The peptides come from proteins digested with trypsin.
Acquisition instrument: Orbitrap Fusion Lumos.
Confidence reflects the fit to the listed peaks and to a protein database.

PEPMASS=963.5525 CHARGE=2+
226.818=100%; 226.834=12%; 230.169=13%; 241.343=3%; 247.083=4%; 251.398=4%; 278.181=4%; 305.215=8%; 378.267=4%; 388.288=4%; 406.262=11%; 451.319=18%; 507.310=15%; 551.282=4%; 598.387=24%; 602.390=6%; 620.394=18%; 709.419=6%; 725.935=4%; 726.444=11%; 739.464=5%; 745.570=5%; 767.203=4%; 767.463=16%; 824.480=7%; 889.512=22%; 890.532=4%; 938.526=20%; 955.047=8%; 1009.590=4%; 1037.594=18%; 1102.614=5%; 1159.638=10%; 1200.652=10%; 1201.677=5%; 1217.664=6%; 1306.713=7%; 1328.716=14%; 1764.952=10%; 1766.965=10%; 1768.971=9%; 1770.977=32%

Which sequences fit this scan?
(tmtpro)-TTLFGNVYQFK(tmtpro) (0.99)

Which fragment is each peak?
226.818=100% [?]; 226.834=12% [?]; 230.169=13% [?]; 241.343=3% [?]; 247.083=4% [?]; 251.398=4% [?]; 278.181=4% [?]; 305.215=8% [whole tag]; 378.267=4% [a1]; 388.288=4% [?]; 406.262=11% [b1]; 451.319=18% [y1]; 507.310=15% [b2]; 551.282=4% [?]; 598.387=24% [y2]; 602.390=6% [?]; 620.394=18% [b3]; 709.419=6% [y3-NH3]; 725.935=4% [?]; 726.444=11% [y3]; 739.464=5% [a4]; 745.570=5% [?]; 767.203=4% [?]; 767.463=16% [b4]; 824.480=7% [b5]; 889.512=22% [y4]; 890.532=4% [?]; 938.526=20% [b6]; 955.047=8% [prec-NH3^2+]; 1009.590=4% [?]; 1037.594=18% [b7]; 1102.614=5% [y6]; 1159.638=10% [y7]; 1200.652=10% [b8]; 1201.677=5% [?]; 1217.664=6% [?]; 1306.713=7% [y8]; 1328.716=14% [b9]; 1764.952=10% [?]; 1766.965=10% [?]; 1768.971=9% [?]; 1770.977=32% [?]

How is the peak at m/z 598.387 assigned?
m/z 598.387 corresponds to y2, i.e. the last 2 residues (FK), charge 1+.

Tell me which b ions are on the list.
b1, b2, b3, b4, b5, b6, b7, b8 and b9.

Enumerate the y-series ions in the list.
y1, y2, y3, y4, y6, y7 and y8.

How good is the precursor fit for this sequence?
We calculate m/z 963.5527, so the error is -0.2 ppm.